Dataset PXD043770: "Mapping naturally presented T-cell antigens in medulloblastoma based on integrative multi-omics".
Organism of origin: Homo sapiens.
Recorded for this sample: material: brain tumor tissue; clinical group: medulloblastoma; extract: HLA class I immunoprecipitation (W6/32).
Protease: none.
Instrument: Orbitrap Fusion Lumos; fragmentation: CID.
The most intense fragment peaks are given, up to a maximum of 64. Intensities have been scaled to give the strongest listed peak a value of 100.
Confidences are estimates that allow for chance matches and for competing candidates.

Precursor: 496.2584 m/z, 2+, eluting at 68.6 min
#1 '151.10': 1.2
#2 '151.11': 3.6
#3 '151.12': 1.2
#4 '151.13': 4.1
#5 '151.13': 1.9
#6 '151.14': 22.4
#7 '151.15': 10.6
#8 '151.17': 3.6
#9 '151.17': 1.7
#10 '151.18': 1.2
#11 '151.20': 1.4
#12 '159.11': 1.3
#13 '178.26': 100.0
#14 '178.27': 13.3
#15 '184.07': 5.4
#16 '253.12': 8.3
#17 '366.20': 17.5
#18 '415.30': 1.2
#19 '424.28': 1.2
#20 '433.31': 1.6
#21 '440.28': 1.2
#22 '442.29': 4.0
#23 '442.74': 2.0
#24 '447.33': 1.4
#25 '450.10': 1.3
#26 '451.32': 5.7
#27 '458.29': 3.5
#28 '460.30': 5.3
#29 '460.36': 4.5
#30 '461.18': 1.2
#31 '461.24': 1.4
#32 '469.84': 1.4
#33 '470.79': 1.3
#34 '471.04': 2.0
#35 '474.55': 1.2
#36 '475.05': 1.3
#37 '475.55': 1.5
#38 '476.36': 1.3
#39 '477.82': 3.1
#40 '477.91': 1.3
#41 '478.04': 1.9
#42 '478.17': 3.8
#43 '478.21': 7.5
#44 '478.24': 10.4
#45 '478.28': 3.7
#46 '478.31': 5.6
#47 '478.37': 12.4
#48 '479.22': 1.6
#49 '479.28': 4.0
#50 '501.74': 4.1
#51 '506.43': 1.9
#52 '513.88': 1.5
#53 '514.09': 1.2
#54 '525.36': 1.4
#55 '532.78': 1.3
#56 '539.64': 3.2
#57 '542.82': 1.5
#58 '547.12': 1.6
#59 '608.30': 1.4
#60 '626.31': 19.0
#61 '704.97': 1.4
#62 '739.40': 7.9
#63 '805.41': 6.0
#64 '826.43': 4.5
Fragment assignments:
253.12  y2 +SF
366.20  y3 +L
805.41  y7
626.31  b6
739.40  b7 +L
826.43  b8 +S
608.30  b6-H2O
159.11  a2
Suggested sequence: SVPENVLSF
Estimated confidence: 99%
PTMs: none; Calculated monoisotopic mass: 990.5022 Da; Precursor mass error: +0.0 ppm; Intensity explained: 18%; Bond coverage: 4 of 8; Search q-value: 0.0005; From protein: Serine--tRNA ligase, cytoplasmic (SARS1, P49591); Location: 79-87; Measured neutral mass: 990.502 Da